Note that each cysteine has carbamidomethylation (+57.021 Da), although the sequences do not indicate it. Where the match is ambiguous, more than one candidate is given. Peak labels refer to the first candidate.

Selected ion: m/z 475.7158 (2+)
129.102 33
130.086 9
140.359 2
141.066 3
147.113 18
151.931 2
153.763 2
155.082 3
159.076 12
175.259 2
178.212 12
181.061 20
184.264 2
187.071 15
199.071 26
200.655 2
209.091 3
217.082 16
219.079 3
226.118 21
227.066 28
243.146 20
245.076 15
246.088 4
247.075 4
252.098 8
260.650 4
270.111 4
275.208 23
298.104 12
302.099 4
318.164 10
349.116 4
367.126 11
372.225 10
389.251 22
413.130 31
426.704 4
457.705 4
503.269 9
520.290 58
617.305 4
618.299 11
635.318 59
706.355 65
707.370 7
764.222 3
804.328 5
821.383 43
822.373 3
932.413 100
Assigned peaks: y1-H2O 129.102, y1-NH3 130.086, y1 147.113, internal DA-CO 159.076, internal DA 187.071, a2 217.082, internal DM-CO 219.079, b2-H2O 227.066, internal NK 243.146, b2 245.076, internal DM 247.075, y4²⁺ 260.650, y2 275.208, b3-H2O 298.104, internal DAD 302.099, y5²⁺ 318.164, y3-NH3 372.225, y3 389.251, b4-H2O 413.130, y4-NH3 503.269, y4 520.290, y5-H2O 617.305, y5-NH3 618.299, y5 635.318, y6 706.355, y7 821.383
Peptide matches:
1) EDADMNKK 0.99
Formula: C37H63N11O16S; Theoretical neutral mass: 949.4175 Da; Precursor error: -0.5 ppm; Backbone bonds with an ion: 7 of 7; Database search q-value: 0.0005; Neutral mass: 949.417 Da; Peptide ends: one end was not made by the enzyme; Residues whose order the peaks leave open: none

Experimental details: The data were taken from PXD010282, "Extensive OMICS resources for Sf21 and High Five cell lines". The study's record names Spodoptera frugiperda and Trichoplusia ni. Conditions of this sample: strain: High Five; material: cells; extract: tryptic peptides, high pH reversed-phase prefractionated; method: MaxQuant Andromeda peak list, HCD FTMS. Proteins were cut into peptides with trypsin. Note that fragments of known charge are reported as if singly charged.